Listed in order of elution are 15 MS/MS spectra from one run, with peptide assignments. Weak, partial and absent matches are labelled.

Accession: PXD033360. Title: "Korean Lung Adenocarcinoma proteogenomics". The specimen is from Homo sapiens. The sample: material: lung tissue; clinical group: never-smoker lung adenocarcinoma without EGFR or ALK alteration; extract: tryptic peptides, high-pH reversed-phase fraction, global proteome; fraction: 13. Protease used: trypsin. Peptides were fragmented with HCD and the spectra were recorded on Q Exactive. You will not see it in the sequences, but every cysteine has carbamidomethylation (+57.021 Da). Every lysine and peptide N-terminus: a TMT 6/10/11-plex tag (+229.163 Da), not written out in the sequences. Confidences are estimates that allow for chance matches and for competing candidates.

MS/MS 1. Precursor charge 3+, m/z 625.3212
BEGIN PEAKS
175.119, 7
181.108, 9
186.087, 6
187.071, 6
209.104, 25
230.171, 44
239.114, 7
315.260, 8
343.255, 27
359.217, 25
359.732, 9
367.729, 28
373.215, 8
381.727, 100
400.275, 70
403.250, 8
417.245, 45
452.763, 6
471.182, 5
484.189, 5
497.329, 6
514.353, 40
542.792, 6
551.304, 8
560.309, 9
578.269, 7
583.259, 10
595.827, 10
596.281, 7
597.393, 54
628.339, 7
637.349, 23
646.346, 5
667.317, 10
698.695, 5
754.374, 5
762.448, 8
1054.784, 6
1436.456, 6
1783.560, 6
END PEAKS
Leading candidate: IGPQHAATNATHAGNQG 99%
Precursor mass error: +1.3 ppm | Matched intensity: 64% | Cleavages seen: 9 of 16 | Neutral mass: 1872.942 Da
Fragment assignments: 583.259 [y6], 343.255 [b1 +I], 400.275 [b2 +G], 497.329 [b3 +P], 762.448 [b5 +QH], 381.727 [b5 2+], 417.245 [b6 2+ +A], 452.763 [b7 2+ +A], 560.309 [b9 2+ +TN], 595.827 [b10 2+ +A], 646.346 [b11 2+ +T], 186.087 [y2-H2O], 187.071 [y2-NH3], 373.215 [b5-NH3 2+], 551.304 [b9-H2O 2+], 637.349 [b11-H2O 2+], 315.260 [a1], 181.108 [internal HA-CO], 209.104 [internal HA], 239.114 [internal TH], 230.171 [intact tag]

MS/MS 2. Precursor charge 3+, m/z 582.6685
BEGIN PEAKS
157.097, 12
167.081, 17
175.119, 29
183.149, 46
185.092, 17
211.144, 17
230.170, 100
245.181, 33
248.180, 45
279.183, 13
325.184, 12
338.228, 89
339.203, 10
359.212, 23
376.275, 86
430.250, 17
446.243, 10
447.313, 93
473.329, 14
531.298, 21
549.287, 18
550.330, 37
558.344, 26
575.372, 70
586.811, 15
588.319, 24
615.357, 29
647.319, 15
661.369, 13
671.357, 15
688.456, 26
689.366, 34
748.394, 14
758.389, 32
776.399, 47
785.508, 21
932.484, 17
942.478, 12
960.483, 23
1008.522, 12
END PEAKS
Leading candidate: EATGTSPSPLQAK selected as M+1 99%
Matched intensity: 68% | Cleavages seen: 11 of 12 | Neutral mass: 1744.984 Da (M+1 peak)
Fragment assignments: 376.275 [y1 +K], 447.313 [y2 +A], 575.372 [y3 +Q], 688.456 [y4 +L], 785.508 [y5 +P], 359.212 [b1 +E], 430.250 [b2 +A], 531.298 [b3 +T], 588.319 [b4 +G], 689.366 [b5 +T], 776.399 [b6 +S], 960.483 [b8 +PS], 558.344 [y3-NH3], 671.357 [b5-H2O], 758.389 [b6-H2O], 942.478 [b8-H2O], 661.369 [a5], 932.484 [a8], 157.097 [internal SP-CO], 167.081 [internal SP-H2O], 183.149 [internal PL-CO], 185.092 [internal SP], 211.144 [internal PL], 339.203 [internal PLQ], 230.170 [intact tag]

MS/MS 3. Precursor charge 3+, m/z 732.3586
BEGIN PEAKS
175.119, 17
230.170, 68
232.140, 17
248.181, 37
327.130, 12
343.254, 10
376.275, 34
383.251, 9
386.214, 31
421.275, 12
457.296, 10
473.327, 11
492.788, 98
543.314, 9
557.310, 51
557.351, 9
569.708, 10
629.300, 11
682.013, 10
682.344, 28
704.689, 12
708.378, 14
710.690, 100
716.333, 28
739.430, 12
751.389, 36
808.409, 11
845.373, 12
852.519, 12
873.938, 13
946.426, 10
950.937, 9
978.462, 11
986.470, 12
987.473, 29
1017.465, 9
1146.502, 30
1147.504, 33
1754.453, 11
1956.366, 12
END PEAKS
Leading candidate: LQRELDEATESNEAM[Oxidation]GR selected as M+1 90%
Matched intensity: 66% | Cleavages seen: 7 of 16 | Neutral mass: 2194.054 Da (M+1 peak)
Fragment assignments: 175.119 [y1 +R], 232.140 [y2 +G], 343.254 [b1 +L], 492.788 [b6 2+], 557.310 [b7 2+ +E], 751.389 [b11 2+], 808.409 [b12 2+ +N], 386.214 [y4-CH4SO], 629.300 [y6-CH4SO], 716.333 [y7-CH4SO], 845.373 [y8-CH4SO], 946.426 [y9-CH4SO], 1017.465 [y10-CH4SO], 1146.502 [y11-CH4SO], 739.430 [b4-NH3], 852.519 [b5-NH3], 710.690 [prec-CH4SO 3+], 230.170 [intact tag], 1147.504 [y11-CH4SO iso1]

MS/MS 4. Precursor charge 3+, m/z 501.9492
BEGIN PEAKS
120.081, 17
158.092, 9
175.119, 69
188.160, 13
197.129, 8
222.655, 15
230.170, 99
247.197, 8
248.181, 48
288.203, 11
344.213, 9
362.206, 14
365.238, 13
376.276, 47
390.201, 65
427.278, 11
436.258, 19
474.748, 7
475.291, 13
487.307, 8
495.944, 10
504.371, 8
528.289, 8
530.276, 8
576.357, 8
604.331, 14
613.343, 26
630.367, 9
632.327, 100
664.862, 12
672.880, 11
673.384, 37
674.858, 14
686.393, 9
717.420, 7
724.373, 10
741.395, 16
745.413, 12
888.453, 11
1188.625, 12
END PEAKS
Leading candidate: CLELQGELRR selected as M+1 99%
Matched intensity: 62% | Cleavages seen: 6 of 9 | Neutral mass: 1502.826 Da (M+1 peak)
Fragment assignments: 175.119 [y1 +R], 222.655 [y3 2+ +LR], 630.367 [y5 +GE], 436.258 [y7 2+ +LQ], 390.201 [b1 +C], 632.327 [b3 +LE], 745.413 [b4 +L], 664.862 [b9 2+], 158.092 [y1-NH3], 427.278 [y3-NH3], 613.343 [y5-NH3], 741.395 [y6-NH3], 362.206 [a1], 475.291 [a2], 604.331 [a3], 717.420 [a4], 495.944 [prec-NH3 3+], 230.170 [intact tag]

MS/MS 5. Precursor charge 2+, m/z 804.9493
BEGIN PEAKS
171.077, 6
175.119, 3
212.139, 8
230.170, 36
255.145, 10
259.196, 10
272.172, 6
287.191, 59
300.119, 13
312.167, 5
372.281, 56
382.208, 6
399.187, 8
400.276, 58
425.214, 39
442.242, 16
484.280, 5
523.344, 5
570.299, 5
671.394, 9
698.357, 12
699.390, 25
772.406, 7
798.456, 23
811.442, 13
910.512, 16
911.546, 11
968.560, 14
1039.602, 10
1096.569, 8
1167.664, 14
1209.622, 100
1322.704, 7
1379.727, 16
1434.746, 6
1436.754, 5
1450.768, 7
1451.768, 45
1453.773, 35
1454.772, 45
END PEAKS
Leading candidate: GLP[Oxidation]GEVLGAQP[Oxidation]GPR 75%
Neutral mass: 1607.884 Da
Fragment assignments: 175.119 [y1 +R], 272.172 [y2 +P], 442.242 [y4 +P[Oxidation]G], 570.299 [y5 +Q], 698.357 [y7 +GA], 811.442 [y8 +L], 910.512 [y9 +V], 1096.569 [y11 +GE], 1209.622 [y12 +P[Oxidation]], 1322.704 [y13 +L], 287.191 [b1 +G], 400.276 [b2 +L], 699.390 [b5 +P[Oxidation]GE], 798.456 [b6 +V], 911.546 [b7 +L], 968.560 [b8 +G], 1039.602 [b9 +A], 1167.664 [b10 +Q], 255.145 [y2-NH3], 312.167 [y3-NH3], 425.214 [y4-NH3], 259.196 [a1], 372.281 [a2], 671.394 [a5], 171.077 [internal P[Oxidation]G], 300.119 [internal P[Oxidation]GE], 399.187 [internal P[Oxidation]GEV], 230.170 [intact tag]

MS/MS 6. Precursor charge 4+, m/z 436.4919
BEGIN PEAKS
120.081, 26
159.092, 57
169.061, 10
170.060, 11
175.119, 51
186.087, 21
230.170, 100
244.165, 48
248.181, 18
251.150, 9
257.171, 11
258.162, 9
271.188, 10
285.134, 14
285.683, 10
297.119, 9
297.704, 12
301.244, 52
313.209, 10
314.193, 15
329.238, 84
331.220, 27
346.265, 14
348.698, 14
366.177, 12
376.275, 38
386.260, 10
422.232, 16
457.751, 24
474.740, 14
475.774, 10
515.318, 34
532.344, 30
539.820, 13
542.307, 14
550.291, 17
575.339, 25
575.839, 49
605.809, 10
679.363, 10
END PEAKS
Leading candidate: VWQGQAFHLDRR selected as M+1 99%
Matched intensity: 64% | Cleavages seen: 8 of 11 | Neutral mass: 1741.938 Da (M+1 peak)
Fragment assignments: 175.119 [y1 +R], 331.220 [y2 +R], 348.698 [y5 2+ +HLD], 422.232 [y6 2+ +F], 457.751 [y7 2+ +A], 550.291 [y9 2+ +GQ], 329.238 [b1 +V], 515.318 [b2 +W], 313.209 [y2-H2O], 314.193 [y2-NH3], 542.307 [y4-NH3], 679.363 [y5-NH3], 605.809 [y10-NH3 2+], 301.244 [a1], 186.087 [internal QG], 251.150 [internal HL], 285.134 [internal FH], 366.177 [internal HLD], 120.081 [imm. F], 159.092 [imm. W], 230.170 [intact tag]

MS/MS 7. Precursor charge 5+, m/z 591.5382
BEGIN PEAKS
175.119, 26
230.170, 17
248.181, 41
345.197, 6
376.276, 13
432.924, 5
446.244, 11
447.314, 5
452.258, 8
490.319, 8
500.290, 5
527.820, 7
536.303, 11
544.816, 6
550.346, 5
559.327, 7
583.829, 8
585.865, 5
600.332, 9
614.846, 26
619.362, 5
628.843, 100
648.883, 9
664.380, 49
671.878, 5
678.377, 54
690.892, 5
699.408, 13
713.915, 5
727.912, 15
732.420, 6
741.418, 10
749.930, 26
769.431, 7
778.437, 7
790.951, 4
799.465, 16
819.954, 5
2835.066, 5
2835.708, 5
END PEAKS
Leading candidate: DTLTSRPAQGVVTTLENVSPPRRAR selected as M+3 90%
Matched intensity: 49% | Cleavages seen: 11 of 24 | Neutral mass: 2952.655 Da (M+3 peak)
Fragment assignments: 175.119 [y1 +R], 345.197 [b1 +D], 446.244 [b2 +T], 559.327 [b3 +L], 452.258 [b6 2+ +TSR], 536.303 [b8 2+ +PA], 600.332 [b9 2+ +Q], 628.843 [b10 2+ +G], 678.377 [b11 2+ +V], 727.912 [b12 2+ +V], 778.437 [b13 2+ +T], 769.431 [b13-H2O 2+], 819.954 [b14-H2O 2+], 230.170 [intact tag]

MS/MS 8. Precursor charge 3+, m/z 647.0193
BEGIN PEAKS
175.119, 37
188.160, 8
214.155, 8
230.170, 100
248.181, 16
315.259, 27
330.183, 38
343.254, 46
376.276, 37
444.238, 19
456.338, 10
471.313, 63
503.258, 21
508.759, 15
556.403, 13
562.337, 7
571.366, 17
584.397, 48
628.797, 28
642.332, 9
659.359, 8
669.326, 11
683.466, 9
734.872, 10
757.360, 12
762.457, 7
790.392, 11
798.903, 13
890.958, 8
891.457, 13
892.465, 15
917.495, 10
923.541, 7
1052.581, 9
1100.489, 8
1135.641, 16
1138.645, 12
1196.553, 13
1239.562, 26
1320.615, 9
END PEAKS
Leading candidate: IQLVE[Dehydrated]EELDRAQER 45%; alternatively IQLVEE[Dehydrated]ELDRAQER 45%
These differ only in where the modification sits.
Neutral mass: 1938.036 Da
Fragment assignments, assuming the first: 175.119 [y1 +R], 503.258 [y4 +AQE], 659.359 [y5 +R], 330.183 [y5 2+], 444.238 [y7 2+ +LD], 508.759 [y8 2+ +E], 628.797 [y10 2+ +E[Dehydrated]E], 734.872 [y12 2+ +LV], 798.903 [y13 2+ +Q], 343.254 [b1 +I], 471.313 [b2 +Q], 584.397 [b3 +L], 683.466 [b4 +V], 923.541 [b6 +E[Dehydrated]E], 1052.581 [b7 +E], 642.332 [y5-NH3], 757.360 [y6-NH3], 1239.562 [y10-NH3], 669.326 [y11-H2O 2+], 790.392 [y13-NH3 2+], 315.259 [a1], 556.403 [a3], 230.170 [intact tag]

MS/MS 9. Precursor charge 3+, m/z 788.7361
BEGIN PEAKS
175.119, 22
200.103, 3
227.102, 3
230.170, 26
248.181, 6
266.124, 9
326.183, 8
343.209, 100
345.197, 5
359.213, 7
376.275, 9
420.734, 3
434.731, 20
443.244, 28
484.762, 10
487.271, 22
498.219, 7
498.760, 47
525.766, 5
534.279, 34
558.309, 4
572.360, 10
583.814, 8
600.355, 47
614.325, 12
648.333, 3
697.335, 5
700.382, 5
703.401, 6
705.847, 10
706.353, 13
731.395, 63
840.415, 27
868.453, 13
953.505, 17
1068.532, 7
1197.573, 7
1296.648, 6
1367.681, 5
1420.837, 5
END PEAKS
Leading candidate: EQLMHQAVEDLPEGVDPAR selected as M+1 99%
Matched intensity: 88% | Cleavages seen: 14 of 18 | Neutral mass: 2363.186 Da (M+1 peak)
Fragment assignments: 175.119 [y1 +R], 343.209 [y3 +PA], 614.325 [y6 +GVD], 840.415 [y8 +PE], 953.505 [y9 +L], 1068.532 [y10 +D], 1197.573 [y11 +E], 1296.648 [y12 +V], 1367.681 [y13 +A], 359.213 [b1 +E], 487.271 [b2 +Q], 600.355 [b3 +L], 731.395 [b4 +M], 868.453 [b5 +H], 434.731 [b5 2+], 498.760 [b6 2+ +Q], 534.279 [b7 2+ +A], 583.814 [b8 2+ +V], 648.333 [b9 2+ +E], 705.847 [b10 2+ +D], 326.183 [y3-NH3], 525.766 [b7-NH3 2+], 697.335 [b10-NH3 2+], 572.360 [a3], 703.401 [a4], 200.103 [internal QA], 227.102 [internal PE], 266.124 [internal HQ], 498.219 [internal PEGVD], 230.170 [intact tag], 706.353 [b10 2+ iso1]

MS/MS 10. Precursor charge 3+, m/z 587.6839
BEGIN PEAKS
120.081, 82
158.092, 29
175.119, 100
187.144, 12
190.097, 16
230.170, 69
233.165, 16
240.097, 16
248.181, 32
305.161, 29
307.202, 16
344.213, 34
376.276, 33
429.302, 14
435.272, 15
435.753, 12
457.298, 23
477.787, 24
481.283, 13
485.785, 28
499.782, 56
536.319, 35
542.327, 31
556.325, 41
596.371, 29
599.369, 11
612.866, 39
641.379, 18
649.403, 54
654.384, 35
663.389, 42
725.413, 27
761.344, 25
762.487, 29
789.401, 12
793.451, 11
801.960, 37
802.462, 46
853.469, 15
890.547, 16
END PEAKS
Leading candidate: NIREQQILTLFR selected as M+1 99%
Matched intensity: 69% | Cleavages seen: 9 of 11 | Neutral mass: 1760.030 Da (M+1 peak)
Fragment assignments: 175.119 [y1 +R], 435.272 [y3 +LF], 536.319 [y4 +T], 649.403 [y5 +L], 762.487 [y6 +I], 890.547 [y7 +Q], 344.213 [b1 +N], 457.298 [b2 +I], 307.202 [b3 2+ +R], 435.753 [b5 2+ +EQ], 499.782 [b6 2+ +Q], 556.325 [b7 2+ +I], 612.866 [b8 2+ +L], 663.389 [b9 2+ +T], 158.092 [y1-NH3], 305.161 [y2-NH3], 596.371 [b3-NH3], 725.413 [b4-NH3], 853.469 [b5-NH3], 654.384 [b9-H2O 2+], 429.302 [a2], 120.081 [imm. F], 230.170 [intact tag]

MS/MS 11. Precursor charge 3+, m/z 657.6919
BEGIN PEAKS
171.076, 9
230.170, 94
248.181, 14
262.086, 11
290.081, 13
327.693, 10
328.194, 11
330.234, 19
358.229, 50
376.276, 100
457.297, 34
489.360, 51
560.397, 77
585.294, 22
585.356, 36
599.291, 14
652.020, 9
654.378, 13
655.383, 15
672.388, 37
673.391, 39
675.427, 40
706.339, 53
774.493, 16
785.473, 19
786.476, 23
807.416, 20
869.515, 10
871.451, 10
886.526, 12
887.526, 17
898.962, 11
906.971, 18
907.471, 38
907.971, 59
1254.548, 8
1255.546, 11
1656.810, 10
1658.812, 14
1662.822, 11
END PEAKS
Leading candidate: QVQSLTCEVDALK + a sodium ion in place of a proton (+21.982 Da) (site open) 90%
Neutral mass: 1970.054 Da
Fragment assignments: 376.276 [y1 +K], 489.360 [y2 +L], 560.397 [y3 +A], 675.427 [y4 +D], 774.493 [y5 +V], 807.416 [y12 2+], 358.229 [b1 +Q], 457.297 [b2 +V], 585.356 [b3 +Q], 672.388 [b4 +S], 785.473 [b5 +L], 886.526 [b6 +T], 585.294 [y8-NH3 2+], 654.378 [b4-H2O], 330.234 [a1], 652.020 [prec-NH3 3+], 262.086 [internal TC], 230.170 [intact tag]

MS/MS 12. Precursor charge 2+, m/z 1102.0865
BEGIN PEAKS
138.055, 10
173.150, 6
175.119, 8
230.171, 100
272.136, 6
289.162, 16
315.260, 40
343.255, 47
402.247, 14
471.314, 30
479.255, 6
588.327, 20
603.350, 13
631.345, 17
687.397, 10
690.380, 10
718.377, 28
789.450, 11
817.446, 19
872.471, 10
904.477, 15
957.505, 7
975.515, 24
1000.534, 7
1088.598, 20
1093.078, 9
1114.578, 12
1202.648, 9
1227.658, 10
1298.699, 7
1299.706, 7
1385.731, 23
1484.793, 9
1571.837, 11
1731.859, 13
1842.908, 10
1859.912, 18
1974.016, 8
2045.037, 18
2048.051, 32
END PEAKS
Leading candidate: IQCSVSALNQGQVWIGGR selected as M+1 99%
Matched intensity: 88% | Cleavages seen: 15 of 17 | Neutral mass: 2202.158 Da (M+1 peak)
Fragment assignments: 175.119 [y1 +R], 289.162 [y3 +GG], 402.247 [y4 +I], 588.327 [y5 +W], 687.397 [y6 +V], 872.471 [y8 +GQ], 1000.534 [y9 +Q], 1114.578 [y10 +N], 1227.658 [y11 +L], 1298.699 [y12 +A], 1385.731 [y13 +S], 1484.793 [y14 +V], 1571.837 [y15 +S], 1731.859 [y16 +C], 1859.912 [y17 +Q], 343.255 [b1 +I], 471.314 [b2 +Q], 631.345 [b3 +C], 718.377 [b4 +S], 817.446 [b5 +V], 904.477 [b6 +S], 975.515 [b7 +A], 1088.598 [b8 +L], 1202.648 [b9 +N], 272.136 [y3-NH3], 1842.908 [y17-NH3], 957.505 [b7-H2O], 315.260 [a1], 603.350 [a3], 690.380 [a4], 789.450 [a5], 1093.078 [prec-NH3 2+], 230.171 [intact tag], 1299.706 [y12 iso1]

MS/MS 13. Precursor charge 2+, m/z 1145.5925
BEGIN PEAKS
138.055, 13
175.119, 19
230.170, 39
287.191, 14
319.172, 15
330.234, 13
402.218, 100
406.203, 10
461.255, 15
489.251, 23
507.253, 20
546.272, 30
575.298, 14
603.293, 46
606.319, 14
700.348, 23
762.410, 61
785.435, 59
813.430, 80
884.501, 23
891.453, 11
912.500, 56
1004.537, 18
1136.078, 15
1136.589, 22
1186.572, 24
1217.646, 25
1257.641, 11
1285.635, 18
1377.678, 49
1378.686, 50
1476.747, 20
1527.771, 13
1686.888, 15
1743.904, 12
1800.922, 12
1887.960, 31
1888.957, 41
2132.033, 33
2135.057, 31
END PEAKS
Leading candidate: GDSGGPLVCGGVLEGVVTSGSR selected as M+1 99%
Matched intensity: 92% | Cleavages seen: 18 of 21 | Neutral mass: 2289.170 Da (M+1 peak)
Fragment assignments: 175.119 [y1 +R], 319.172 [y3 +GS], 406.203 [y4 +S], 507.253 [y5 +T], 606.319 [y6 +V], 762.410 [y8 +GV], 891.453 [y9 +E], 1004.537 [y10 +L], 1217.646 [y13 +GGV], 1377.678 [y14 +C], 1476.747 [y15 +V], 1686.888 [y17 +PL], 1743.904 [y18 +G], 1800.922 [y19 +G], 1887.960 [y20 +S], 287.191 [b1 +G], 402.218 [b2 +D], 489.251 [b3 +S], 546.272 [b4 +G], 603.293 [b5 +G], 700.348 [b6 +P], 813.430 [b7 +L], 912.500 [b8 +V], 1186.572 [b11 +CGG], 1285.635 [b12 +V], 1527.771 [b14 +LE], 461.255 [a3], 575.298 [a5], 785.435 [a7], 884.501 [a8], 1257.641 [a12], 1136.078 [prec-H2O 2+], 230.170 [intact tag], 1136.589 [prec-H2O 2+ iso1], 1378.686 [y14 iso1], 1888.957 [y20 iso1]

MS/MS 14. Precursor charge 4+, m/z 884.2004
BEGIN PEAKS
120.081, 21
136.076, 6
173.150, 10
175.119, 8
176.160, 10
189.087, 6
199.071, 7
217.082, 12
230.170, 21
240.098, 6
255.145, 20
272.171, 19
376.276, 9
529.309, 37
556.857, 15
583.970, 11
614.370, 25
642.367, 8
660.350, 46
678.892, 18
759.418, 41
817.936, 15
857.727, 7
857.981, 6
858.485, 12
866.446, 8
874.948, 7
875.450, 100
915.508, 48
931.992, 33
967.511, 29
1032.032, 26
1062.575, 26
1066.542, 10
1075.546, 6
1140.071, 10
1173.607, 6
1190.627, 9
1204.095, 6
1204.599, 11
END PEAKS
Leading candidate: M[Oxidation]LSELKDEYDDLAESEQFGVVMGTVPR selected as M+1 90%
Matched intensity: 48% | Cleavages seen: 9 of 26 | Neutral mass: 3532.772 Da (M+1 peak)
Fragment assignments: 175.119 [y1 +R], 272.171 [y2 +P], 529.309 [y5 +GTV], 660.350 [y6 +M], 759.418 [y7 +V], 858.485 [y8 +V], 915.508 [y9 +G], 1062.575 [y10 +F], 1190.627 [y11 +Q], 255.145 [y2-NH3], 1173.607 [y11-NH3], 642.367 [b4-CH4SO], 189.087 [internal SE-CO], 199.071 [internal SE-H2O], 217.082 [internal SE], 120.081 [imm. F], 136.076 [imm. Y], 230.170 [intact tag]

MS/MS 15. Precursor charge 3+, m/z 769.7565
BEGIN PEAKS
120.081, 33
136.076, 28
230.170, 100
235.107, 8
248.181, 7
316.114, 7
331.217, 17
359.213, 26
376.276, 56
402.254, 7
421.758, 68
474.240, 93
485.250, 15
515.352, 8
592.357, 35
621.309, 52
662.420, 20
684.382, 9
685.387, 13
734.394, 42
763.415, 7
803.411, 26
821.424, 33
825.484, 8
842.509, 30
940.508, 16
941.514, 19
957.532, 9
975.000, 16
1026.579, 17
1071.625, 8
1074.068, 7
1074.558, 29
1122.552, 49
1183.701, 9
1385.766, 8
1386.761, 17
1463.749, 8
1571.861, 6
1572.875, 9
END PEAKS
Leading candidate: EDFLSVSDIIDYFRK selected as M+2 99%
Matched intensity: 86% | Cleavages seen: 10 of 14 | Neutral mass: 2306.248 Da (M+2 peak)
Fragment assignments: 376.276 [y1 +K], 842.509 [y4 +YFR], 421.758 [y4 2+], 957.532 [y5 +D], 1183.701 [y7 +II], 592.357 [y7 2+], 1385.766 [y9 +SD], 1571.861 [y11 +SV], 359.213 [b1 +E], 474.240 [b2 +D], 621.309 [b3 +F], 734.394 [b4 +L], 821.424 [b5 +S], 1122.552 [b8 +VSD], 1463.749 [b11 +IID], 515.352 [y2-NH3], 662.420 [y3-NH3], 825.484 [y4-NH3], 940.508 [y5-NH3], 684.382 [y9-H2O 2+], 803.411 [b5-H2O], 331.217 [a1], 763.415 [prec-NH3 3+], 120.081 [imm. F], 136.076 [imm. Y], 230.170 [intact tag], 941.514 [y5-NH3 iso1], 1386.761 [y9 iso1], 1572.875 [y11 iso1]